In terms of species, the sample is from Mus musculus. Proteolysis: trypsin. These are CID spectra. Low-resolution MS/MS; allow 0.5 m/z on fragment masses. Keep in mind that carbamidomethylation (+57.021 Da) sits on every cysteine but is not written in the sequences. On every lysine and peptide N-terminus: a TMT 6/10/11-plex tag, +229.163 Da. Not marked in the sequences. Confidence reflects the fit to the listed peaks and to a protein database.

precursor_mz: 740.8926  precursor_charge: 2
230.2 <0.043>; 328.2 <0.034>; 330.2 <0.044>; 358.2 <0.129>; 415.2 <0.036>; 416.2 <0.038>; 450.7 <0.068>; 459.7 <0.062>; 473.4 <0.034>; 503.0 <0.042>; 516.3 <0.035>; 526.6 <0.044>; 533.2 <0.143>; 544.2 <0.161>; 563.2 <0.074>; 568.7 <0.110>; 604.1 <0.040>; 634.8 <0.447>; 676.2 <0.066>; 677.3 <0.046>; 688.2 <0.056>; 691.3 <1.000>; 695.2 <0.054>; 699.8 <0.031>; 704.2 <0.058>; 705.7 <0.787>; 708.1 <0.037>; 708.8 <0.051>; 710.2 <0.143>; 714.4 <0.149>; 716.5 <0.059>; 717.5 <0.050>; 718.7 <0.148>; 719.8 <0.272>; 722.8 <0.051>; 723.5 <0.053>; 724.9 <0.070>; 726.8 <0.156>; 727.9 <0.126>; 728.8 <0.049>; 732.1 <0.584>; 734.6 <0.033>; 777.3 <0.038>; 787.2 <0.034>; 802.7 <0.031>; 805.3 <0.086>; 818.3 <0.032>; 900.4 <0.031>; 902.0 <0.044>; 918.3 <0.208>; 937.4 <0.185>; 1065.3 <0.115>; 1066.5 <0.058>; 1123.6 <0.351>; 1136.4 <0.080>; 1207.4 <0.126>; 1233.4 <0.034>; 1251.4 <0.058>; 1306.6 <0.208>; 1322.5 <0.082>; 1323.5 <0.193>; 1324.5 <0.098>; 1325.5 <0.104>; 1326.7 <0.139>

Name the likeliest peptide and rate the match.
1. QGECTIFAAVR	very strong, 99%

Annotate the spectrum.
[(328.2, "y3-17"), (330.2, "a1"), (358.2, "b1"), (415.2, "b2"), (416.2, "y4"), (516.3, "a3"), (544.2, "b3"), (563.2, "y5"), (704.2, "b4"), (732.1, "precursor-18^2"), (787.2, "b5-18"), (805.3, "b5"), (900.4, "b6-18"), (918.3, "b6"), (937.4, "y8"), (1065.3, "b7"), (1123.6, "y10"), (1136.4, "b8"), (1207.4, "b9"), (1306.6, "b10")]

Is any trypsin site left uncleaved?
None were missed.

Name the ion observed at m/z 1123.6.
For m/z 1123.6, the assignment is y10: the last 10 residues (GECTIFAAVR), charge 1+.

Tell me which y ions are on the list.
y4, y5, y8 and y10.

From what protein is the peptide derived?
Mediator of RNA polymerase II transcription subunit 14 (Med14, A2ABV5), residues 1435 to 1445.